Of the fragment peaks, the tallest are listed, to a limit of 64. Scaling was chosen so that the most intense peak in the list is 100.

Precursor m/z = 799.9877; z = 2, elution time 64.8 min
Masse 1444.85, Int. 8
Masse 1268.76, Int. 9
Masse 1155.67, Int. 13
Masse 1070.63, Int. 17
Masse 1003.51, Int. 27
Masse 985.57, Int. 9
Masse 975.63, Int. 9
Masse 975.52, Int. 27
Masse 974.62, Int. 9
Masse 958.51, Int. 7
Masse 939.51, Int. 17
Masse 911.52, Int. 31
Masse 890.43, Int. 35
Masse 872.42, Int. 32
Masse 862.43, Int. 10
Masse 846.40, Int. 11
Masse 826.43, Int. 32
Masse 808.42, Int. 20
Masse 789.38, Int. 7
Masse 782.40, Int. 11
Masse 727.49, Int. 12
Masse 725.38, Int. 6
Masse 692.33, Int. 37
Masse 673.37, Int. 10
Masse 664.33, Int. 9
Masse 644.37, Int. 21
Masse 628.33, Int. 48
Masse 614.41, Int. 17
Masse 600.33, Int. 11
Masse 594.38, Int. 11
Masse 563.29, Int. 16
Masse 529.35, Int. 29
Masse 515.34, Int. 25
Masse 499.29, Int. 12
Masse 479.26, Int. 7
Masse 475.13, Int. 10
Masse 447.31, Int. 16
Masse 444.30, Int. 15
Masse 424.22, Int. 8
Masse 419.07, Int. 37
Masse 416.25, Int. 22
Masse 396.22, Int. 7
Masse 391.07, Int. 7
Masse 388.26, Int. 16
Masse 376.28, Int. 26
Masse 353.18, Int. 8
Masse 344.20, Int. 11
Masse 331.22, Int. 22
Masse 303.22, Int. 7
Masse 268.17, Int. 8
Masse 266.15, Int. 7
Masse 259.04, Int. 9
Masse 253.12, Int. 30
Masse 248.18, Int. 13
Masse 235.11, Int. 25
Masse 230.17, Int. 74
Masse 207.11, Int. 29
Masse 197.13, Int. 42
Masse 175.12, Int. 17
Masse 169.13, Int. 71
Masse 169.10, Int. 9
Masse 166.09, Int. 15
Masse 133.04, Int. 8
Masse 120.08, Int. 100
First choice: [+229.1629]-TIAVLLDDILQR [almost certain, 99%]
Modified residues: a TMT 6/10/11-plex tag on the N-terminus
Error: +0.2 ppm
Share of listed intensity explained: 22%
Bond coverage: 8 of 11
Taxon: Rattus norvegicus
Residues the ladder does not order: L6-D7, I9-Q11
Peak annotations: tag ion 230.17, y4 529.35, b3 515.34, b1 331.22, y5 644.37, y1 175.12, b4 614.41, b8 1070.63, b2 444.30, y10 1155.67, b5 727.49, y11 1268.76, y8 985.57, a1 303.22

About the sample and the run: The specimen is from Rattus norvegicus. Conditions of this sample: material: whole brain. Digest: trypsin. Instrument and fragmentation method: Orbitrap Fusion, HCD.